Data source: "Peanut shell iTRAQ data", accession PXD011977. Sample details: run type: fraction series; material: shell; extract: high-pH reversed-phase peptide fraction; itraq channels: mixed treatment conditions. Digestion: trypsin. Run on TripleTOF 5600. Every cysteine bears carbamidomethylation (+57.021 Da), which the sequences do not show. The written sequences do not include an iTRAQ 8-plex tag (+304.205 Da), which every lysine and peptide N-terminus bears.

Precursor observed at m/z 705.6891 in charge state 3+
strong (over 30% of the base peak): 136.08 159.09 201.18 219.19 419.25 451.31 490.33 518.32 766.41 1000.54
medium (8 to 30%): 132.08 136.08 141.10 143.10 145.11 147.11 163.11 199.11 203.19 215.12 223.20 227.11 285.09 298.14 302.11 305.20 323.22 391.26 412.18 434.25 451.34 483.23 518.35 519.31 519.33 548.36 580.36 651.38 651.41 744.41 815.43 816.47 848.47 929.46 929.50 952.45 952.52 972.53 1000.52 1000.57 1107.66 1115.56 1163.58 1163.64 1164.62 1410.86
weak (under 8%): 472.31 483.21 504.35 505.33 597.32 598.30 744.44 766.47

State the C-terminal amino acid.
The residue is lysine (K).

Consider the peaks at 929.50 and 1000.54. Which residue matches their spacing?
For a gap of 71.04, the match is alanine (A), with residue mass 71.04.

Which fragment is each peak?
136.08 -> immonium Y | 159.09 -> immonium W | 391.26 -> a1 | 412.18 -> int. PEAN | 419.25 -> b1 | 451.31 -> y1 | 490.33 -> a2 | 518.32 -> b2 | 580.36 -> y2 | 651.41 -> y3 | 744.41 -> b4 | 766.41 -> y4 | 929.50 -> b6 | 952.52 -> y5 | 972.53 -> a7 | 1000.54 -> b7 | 1115.56 -> y6 | 1163.58 -> b8

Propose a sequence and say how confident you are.
NVPEANAYWDAEK
Probability: 0.99

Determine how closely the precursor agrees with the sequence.
The deviation from the calculated m/z of 705.7037 is -20.7 ppm.

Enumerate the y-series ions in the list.
y1, y2, y3, y4, y5 and y6.